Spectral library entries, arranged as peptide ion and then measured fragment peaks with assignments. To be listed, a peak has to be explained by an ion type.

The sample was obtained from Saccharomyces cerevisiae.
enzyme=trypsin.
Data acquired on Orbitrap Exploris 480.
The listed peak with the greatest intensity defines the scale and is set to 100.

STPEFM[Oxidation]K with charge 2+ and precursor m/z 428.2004
129.103; 30 y1-H2O
130.087; 9 y1-NH3
147.114; 23 y1
161.092; 65 a2
189.087; 43 b2
230.150; 8 y2-CH4SO
294.150; 16 y2
302.161; 32 y5-CH4SO 2+
334.160; 100 y5 2+
374.169; 15 internal PEF
377.217; 17 y3-CH4SO
441.215; 43 y3
506.259; 12 y4-CH4SO
521.208; 19 internal PEFM[Oxidation]
552.248; 11 y4-H2O
570.265; 21 y4
603.314; 65 y5-CH4SO
667.310; 65 y5
Confidence in the match: 0.99

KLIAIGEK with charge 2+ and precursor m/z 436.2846
129.103; 100 y1-H2O
130.087; 14 y1-NH3
147.113; 17 y1
225.160; 11 b2-NH3
298.213; 9 internal LIA
333.178; 15 y3
427.768; 12 precursor-NH3 2+
446.262; 17 y4
517.299; 21 y5
630.386; 46 y6
743.466; 36 y7
Confidence in the match: 0.99

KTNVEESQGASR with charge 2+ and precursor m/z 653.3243
230.149; 22 b2
605.301; 39 y6
734.346; 56 y7
863.389; 100 y8
962.458; 39 y9
1076.505; 82 y10
1177.547; 76 y11
Confidence in the match: 0.99